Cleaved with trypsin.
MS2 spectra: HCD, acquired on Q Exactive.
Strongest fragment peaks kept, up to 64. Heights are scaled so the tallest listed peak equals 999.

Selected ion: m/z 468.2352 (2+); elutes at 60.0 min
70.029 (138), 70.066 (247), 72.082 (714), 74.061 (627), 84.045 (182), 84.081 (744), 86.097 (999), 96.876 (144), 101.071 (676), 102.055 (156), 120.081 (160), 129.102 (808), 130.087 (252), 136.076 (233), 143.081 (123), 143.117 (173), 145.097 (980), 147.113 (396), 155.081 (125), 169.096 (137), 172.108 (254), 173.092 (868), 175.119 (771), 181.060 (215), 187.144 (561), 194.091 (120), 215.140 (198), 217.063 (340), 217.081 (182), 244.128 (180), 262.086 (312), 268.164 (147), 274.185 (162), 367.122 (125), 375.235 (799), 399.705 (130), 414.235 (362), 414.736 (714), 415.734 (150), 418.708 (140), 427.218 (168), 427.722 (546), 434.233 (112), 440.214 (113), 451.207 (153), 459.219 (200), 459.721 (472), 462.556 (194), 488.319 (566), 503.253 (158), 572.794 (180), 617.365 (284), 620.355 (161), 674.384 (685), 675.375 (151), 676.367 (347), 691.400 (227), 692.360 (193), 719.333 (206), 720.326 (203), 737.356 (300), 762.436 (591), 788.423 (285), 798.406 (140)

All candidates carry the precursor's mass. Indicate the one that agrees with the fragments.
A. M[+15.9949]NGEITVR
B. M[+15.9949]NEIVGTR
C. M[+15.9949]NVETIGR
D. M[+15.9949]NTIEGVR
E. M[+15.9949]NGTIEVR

A. The b and y ion matches total 8 for A, 4 for B, 4 for C, 5 for D and 6 for E.

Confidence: 0.99
Peak annotations:
| m/z | ion |
|---|---|
| 86.097 | immonium L/I |
| 375.235 | y3 |
| 175.119 | y1 |
| 72.082 | immonium V |
| 674.384 | y6 |
| 74.061 | immonium T |
| 488.319 | y4 |
| 459.721 | precursor-NH3(2+) |
| 262.086 | b2 |
| 788.423 | y7 |
| 617.365 | y5 |
| 84.045 | immonium E-H2O |
| 274.185 | y2 |
| 102.055 | immonium E |